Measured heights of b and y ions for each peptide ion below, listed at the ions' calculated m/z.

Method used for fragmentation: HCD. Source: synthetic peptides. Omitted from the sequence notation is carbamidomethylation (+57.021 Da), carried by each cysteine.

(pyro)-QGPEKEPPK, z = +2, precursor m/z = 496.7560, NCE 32
{147.113, 30} [y1]
{169.061, 14} [b2]
{244.166, 58} [y2]
{266.114, 56} [b3]
{299.682, 9} [y5²⁺]
{341.218, 81} [y3]
{395.156, 63} [b4]
{412.729, 34} [y7²⁺]
{441.240, 13} [y8²⁺]
{470.261, 100} [y4]
{523.251, 24} [b5]
{598.356, 47} [y5]
{652.294, 54} [b6]
{727.398, 13} [y6]

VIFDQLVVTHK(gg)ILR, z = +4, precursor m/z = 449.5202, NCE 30
{175.119, 15} [y1]
{213.160, 37} [b2]
{288.203, 6} [y2]
{360.228, 7} [b3]
{390.746, 52} [y5²⁺]
{401.287, 15} [y3]
{441.269, 73} [y6²⁺]
{475.255, 12} [b4]
{490.804, 100} [y7²⁺]
{528.307, 3} [y12³⁺]
{540.338, 88} [y8²⁺]
{596.880, 25} [y9²⁺]
{603.314, 23} [b5]
{643.425, 34} [y4]
{660.909, 10} [y10²⁺]
{716.398, 9} [b6]
{718.423, 19} [y11²⁺]
{780.484, 24} [y5]
{791.957, 7} [y12²⁺]
{881.532, 35} [y6]
{980.600, 15} [y7]
{1079.668, 4} [y8]

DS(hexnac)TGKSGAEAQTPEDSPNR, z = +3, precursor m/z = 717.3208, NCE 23
{386.215, 8} [y3]
{407.688, 66} [y7²⁺]
{458.212, 18} [y8²⁺]
{473.247, 32} [y4]
{522.241, 4} [y9²⁺]
{557.760, 1} [y10²⁺]
{588.274, 8} [y5]
{668.797, 5} [b12²⁺]
{717.323, 43} [b13²⁺]
{814.369, 100} [y7]
{822.385, 6} [y16²⁺]
{872.908, 5} [y17²⁺]
{915.417, 27} [y8]
{1043.475, 7} [y9]
{1114.512, 2} [y10]
{1235.539, 1} [b11]
{1243.555, 2} [y11]
{1336.586, 4} [b12]
{1371.614, 2} [y13]
{1458.646, 4} [y14]

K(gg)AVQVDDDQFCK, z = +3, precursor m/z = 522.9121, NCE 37
{147.113, 42} [y1]
{307.143, 85} [y2]
{314.182, 56} [b2]
{413.251, 100} [b3]
{454.212, 53} [y3]
{541.309, 66} [b4]
{582.270, 21} [y4]
{640.378, 18} [b5]
{697.297, 26} [y5]
{812.324, 45} [y6]
{927.351, 46} [y7]

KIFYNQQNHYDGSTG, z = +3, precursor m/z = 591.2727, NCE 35
{177.087, 100} [y2]
{242.186, 26} [b2]
{389.255, 21} [b3]
{552.318, 10} [b4]
{587.294, 26} [b9²⁺]
{666.361, 5} [b5]
{668.825, 8} [b10²⁺]
{726.339, 21} [b11²⁺]
{754.849, 23} [b12²⁺]
{794.420, 5} [b6]
{798.365, 8} [b13²⁺]
{1036.521, 8} [b8]
{1173.580, 3} [b9]

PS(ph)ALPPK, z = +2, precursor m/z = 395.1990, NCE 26
{147.113, 17} [y1]
{244.166, 26} [y2]
{265.058, 7} [b2]
{336.096, 9} [b3]
{341.218, 100} [y3]
{449.180, 51} [b4]
{454.302, 4} [y4]
{525.340, 6} [y5]
{546.232, 22} [b5]
{643.285, 3} [b6]
{692.338, 15} [y6]

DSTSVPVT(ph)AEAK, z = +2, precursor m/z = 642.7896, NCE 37
{147.113, 24} [y1]
{203.066, 100} [b2]
{218.150, 33} [y2]
{304.114, 12} [b3]
{347.193, 20} [y3]
{391.146, 14} [b4]
{398.186, 36} [y7²⁺]
{418.230, 50} [y4]
{795.365, 100} [y7]
{894.433, 9} [y8]
{981.465, 9} [y9]

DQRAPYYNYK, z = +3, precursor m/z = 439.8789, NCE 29
{147.113, 18} [y1]
{200.601, 26} [b3²⁺]
{236.119, 20} [b4²⁺]
{244.093, 6} [b2]
{284.646, 32} [b5²⁺]
{294.145, 9} [y4²⁺]
{310.176, 27} [y2]
{366.177, 5} [b6²⁺]
{400.194, 40} [b3]
{424.219, 53} [y3]
{447.709, 1} [b7²⁺]
{459.721, 1} [y7²⁺]
{471.231, 80} [b4]
{537.772, 42} [y8²⁺]
{568.284, 2} [b5]
{587.282, 100} [y4]
{601.801, 9} [y9²⁺]
{731.347, 17} [b6]
{750.346, 38} [y5]
{847.398, 19} [y6]
{894.410, 1} [b7]
{918.436, 1} [y7]

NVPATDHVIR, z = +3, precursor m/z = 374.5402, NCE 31
{175.119, 35} [y1]
{214.119, 18} [b2]
{262.669, 31} [y4²⁺]
{288.203, 25} [y2]
{320.182, 14} [y5²⁺]
{370.706, 30} [y6²⁺]
{387.271, 35} [y3]
{406.225, 55} [y7²⁺]
{454.751, 40} [y8²⁺]
{524.330, 100} [y4]
{639.357, 36} [y5]
{740.405, 72} [y6]
{811.442, 71} [y7]

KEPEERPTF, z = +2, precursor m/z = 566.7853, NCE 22
{166.086, 2} [y1]
{258.145, 17} [b2]
{364.187, 3} [y3]
{438.217, 35} [y7²⁺]
{484.240, 5} [b4]
{502.738, 7} [y8²⁺]
{520.288, 3} [y4]
{613.283, 1} [b5]
{649.330, 6} [y5]
{769.384, 2} [b6]
{778.373, 2} [y6]
{875.426, 100} [y7]
{1004.468, 20} [y8]

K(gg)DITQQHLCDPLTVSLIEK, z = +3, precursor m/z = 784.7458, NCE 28
{147.113, 46} [y1]
{276.155, 59} [y2]
{358.172, 60} [b2]
{389.239, 29} [y3]
{471.256, 46} [b3]
{483.244, 39} [b7²⁺]
{500.308, 10} [y9²⁺]
{539.786, 17} [b8²⁺]
{589.356, 47} [y5]
{619.801, 14} [b9²⁺]
{677.314, 80} [b10²⁺]
{688.424, 14} [y6]
{700.362, 33} [b5]
{762.908, 32} [y13²⁺]
{782.383, 35} [b12²⁺]
{789.472, 42} [y7]
{826.937, 15} [y14²⁺]
{828.421, 32} [b6]
{832.907, 19} [b13²⁺]
{890.967, 15} [y15²⁺]
{941.491, 76} [y16²⁺]
{965.480, 24} [b7]
{982.499, 20} [b16²⁺]
{998.033, 50} [y17²⁺]
{999.608, 100} [y9]
{1055.546, 30} [y18²⁺]
{1114.635, 34} [y10]
{1274.666, 55} [y11]
{1353.622, 20} [b10]
{1387.750, 26} [y12]

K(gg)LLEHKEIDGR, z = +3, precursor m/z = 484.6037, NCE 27
{175.119, 2} [y1]
{232.140, 57} [y2]
{347.167, 9} [y3]
{356.229, 9} [b2]
{359.198, 25} [y6²⁺]
{368.211, 3} [b5²⁺]
{427.728, 52} [y7²⁺]
{432.259, 20} [b6²⁺]
{460.251, 27} [y4]
{469.313, 8} [b3]
{492.249, 17} [y8²⁺]
{496.780, 14} [b7²⁺]
{548.791, 100} [y9²⁺]
{553.322, 5} [b8²⁺]
{589.294, 56} [y5]
{598.356, 9} [b4]
{605.333, 52} [y10²⁺]
{610.835, 27} [b9²⁺]
{717.389, 19} [y6]
{735.415, 10} [b5]
{854.448, 5} [y7]
{863.510, 2} [b6]
{983.490, 2} [y8]

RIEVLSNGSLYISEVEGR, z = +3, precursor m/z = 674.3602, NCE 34
{175.119, 32} [y1]
{181.095, 3} [y3²⁺]
{232.140, 18} [y2]
{361.183, 11} [y3]
{435.246, 17} [b8²⁺]
{460.251, 20} [y4]
{498.303, 11} [b4]
{589.294, 18} [y5]
{611.388, 24} [b5]
{676.326, 100} [y6]
{698.420, 8} [b6]
{789.410, 61} [y7]
{812.462, 6} [b7]
{869.484, 12} [b8]
{952.473, 49} [y8]
{956.516, 28} [b9]
{1065.557, 10} [y9]
{1069.600, 44} [b10]
{1232.663, 21} [b11]

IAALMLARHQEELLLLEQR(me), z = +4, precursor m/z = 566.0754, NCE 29
{185.128, 8} [b2]
{189.135, 5} [y1]
{256.166, 5} [b3]
{280.164, 7} [y4²⁺]
{317.193, 20} [y2]
{336.706, 2} [y5²⁺]
{369.250, 1} [b4]
{446.236, 47} [y3]
{455.243, 2} [b12³⁺]
{553.319, 2} [b10²⁺]
{559.320, 59} [y4]
{617.840, 6} [b11²⁺]
{631.684, 1} [y15³⁺]
{672.404, 30} [y5]
{682.361, 64} [b12²⁺]
{693.058, 6} [y17³⁺]
{716.737, 6} [y18³⁺]
{738.903, 100} [b13²⁺]
{785.488, 7} [y6]
{795.445, 58} [b14²⁺]
{824.960, 2} [y13²⁺]
{851.987, 14} [b15²⁺]
{881.502, 6} [y14²⁺]
{947.022, 2} [y15²⁺]